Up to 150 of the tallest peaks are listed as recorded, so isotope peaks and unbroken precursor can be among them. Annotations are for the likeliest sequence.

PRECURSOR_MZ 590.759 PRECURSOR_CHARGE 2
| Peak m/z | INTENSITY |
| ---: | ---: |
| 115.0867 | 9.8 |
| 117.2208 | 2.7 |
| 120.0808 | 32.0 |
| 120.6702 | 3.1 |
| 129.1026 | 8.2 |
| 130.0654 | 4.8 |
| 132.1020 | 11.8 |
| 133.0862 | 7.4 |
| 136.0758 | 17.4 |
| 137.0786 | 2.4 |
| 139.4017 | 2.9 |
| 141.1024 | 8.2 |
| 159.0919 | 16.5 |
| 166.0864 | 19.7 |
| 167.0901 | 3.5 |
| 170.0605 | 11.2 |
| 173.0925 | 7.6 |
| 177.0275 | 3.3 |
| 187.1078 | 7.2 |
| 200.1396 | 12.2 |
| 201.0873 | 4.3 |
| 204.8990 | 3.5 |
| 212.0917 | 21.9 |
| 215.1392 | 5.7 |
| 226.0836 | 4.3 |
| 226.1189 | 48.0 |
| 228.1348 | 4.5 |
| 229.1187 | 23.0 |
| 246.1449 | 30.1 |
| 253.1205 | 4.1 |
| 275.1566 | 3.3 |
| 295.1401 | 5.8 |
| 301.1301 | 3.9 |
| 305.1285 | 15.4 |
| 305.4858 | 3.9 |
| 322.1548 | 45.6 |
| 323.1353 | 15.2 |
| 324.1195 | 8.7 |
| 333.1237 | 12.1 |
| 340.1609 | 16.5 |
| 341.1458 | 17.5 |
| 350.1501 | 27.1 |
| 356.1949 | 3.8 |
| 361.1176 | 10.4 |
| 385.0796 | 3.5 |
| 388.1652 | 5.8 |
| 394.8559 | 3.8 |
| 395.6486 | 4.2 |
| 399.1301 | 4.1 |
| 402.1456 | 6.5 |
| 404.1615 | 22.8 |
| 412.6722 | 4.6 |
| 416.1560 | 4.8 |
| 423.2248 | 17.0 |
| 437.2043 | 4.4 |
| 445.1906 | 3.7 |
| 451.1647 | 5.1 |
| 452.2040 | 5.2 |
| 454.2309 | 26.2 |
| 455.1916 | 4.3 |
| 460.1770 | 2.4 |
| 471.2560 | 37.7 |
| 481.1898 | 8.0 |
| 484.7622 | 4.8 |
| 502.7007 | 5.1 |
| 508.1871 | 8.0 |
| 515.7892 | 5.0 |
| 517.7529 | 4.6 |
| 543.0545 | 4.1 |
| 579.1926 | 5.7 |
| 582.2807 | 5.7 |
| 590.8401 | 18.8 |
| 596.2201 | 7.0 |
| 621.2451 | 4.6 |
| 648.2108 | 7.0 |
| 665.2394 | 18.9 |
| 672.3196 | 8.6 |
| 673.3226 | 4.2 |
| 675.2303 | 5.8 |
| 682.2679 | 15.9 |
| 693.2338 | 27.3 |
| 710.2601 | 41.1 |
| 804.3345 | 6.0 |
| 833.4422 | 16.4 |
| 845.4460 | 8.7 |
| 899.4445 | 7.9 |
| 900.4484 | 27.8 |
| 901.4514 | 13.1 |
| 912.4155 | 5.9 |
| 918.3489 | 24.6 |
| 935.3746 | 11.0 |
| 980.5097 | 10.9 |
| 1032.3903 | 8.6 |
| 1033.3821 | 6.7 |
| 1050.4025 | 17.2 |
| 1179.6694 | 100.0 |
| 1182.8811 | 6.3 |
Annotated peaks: y1 +L 132.10, y2 +N 246.14, y4 +PQ 471.26, b2 +WY 350.15, b3 +M 481.19, b4 +D 596.22, b5 +N 710.26, b7 +PQ 935.37, y2-H2O 228.13, y2-NH3 229.12, y3-H2O 356.19, y4-NH3 454.23, b5-NH3 693.23, b7-NH3 918.35, b8-NH3 1032.39, a2 322.15, a5 682.27, int. NPQ 340.16, int. MDN 361.12, int. DNPQ 455.19, immonium Y 136.08, immonium W 159.09, immonium Y isotope 137.08
Best hit: WYMDNPQNL (confidence 0.99)
Mods: none
Calculated mass: 1179.5019 Da
Intensity explained: 36%
Stretches of unproven order: W1-Y2, P6-Q7

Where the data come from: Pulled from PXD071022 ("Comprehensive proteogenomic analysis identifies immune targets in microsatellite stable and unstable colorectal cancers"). Derived from Homo sapiens. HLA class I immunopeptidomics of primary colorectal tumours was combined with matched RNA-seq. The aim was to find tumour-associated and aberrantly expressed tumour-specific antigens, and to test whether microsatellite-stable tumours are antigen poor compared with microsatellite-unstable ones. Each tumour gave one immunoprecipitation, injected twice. The sample: material: primary tumor tissue (large intestine); clinical group: colorectal adenocarcinoma; extract: HLA class I peptides (W6/32 immunoprecipitation). Digestion protocol: none (no protease). Source instrument: Orbitrap Ascend.